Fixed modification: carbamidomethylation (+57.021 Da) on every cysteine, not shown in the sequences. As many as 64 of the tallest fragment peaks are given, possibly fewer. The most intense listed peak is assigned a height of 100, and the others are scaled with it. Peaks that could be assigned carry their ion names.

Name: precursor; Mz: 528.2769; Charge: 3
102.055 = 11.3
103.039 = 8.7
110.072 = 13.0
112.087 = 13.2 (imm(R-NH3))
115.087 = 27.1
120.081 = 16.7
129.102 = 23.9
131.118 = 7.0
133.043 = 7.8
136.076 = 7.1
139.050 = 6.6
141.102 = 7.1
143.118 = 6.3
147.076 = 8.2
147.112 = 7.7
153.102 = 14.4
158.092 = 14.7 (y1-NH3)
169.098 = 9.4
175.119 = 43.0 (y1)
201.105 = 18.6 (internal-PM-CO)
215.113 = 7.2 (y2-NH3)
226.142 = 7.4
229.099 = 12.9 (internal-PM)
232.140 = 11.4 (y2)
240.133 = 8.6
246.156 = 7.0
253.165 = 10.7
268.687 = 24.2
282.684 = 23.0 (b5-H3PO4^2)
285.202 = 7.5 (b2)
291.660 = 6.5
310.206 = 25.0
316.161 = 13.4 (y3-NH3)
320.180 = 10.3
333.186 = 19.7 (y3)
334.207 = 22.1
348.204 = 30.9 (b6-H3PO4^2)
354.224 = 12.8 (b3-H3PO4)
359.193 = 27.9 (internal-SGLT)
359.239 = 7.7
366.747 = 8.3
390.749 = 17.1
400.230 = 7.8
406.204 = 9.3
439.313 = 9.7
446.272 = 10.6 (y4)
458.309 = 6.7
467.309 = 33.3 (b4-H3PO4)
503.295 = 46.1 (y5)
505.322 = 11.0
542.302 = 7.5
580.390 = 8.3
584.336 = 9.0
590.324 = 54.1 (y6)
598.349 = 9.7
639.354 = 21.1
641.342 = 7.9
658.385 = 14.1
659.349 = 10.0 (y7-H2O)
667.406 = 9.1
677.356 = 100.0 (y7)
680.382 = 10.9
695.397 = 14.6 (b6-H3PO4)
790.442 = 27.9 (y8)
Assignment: RKS(ph)LPMLSSGLTGR - 99%
Molecular formula: C63H116N21O22PS
Intensity explained: 54%
Cleavages seen: 9 of 13
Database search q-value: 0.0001
Source protein: Bromo adjacent homology domain-containing 1 protein (BAHD1, Q8TBE0)
Order not fixed by the main ion series: R1-K2, S3-M6

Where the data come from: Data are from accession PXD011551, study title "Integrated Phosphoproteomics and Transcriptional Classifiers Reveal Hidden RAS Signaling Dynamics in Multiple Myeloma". In terms of species, the sample is from Homo sapiens. The sample: health: multiple myeloma; strain: AMO-1; extract: phosphopeptide enrichment (Fe3+-IMAC). The protease here was trypsin. Setup: Q Exactive Plus, HCD.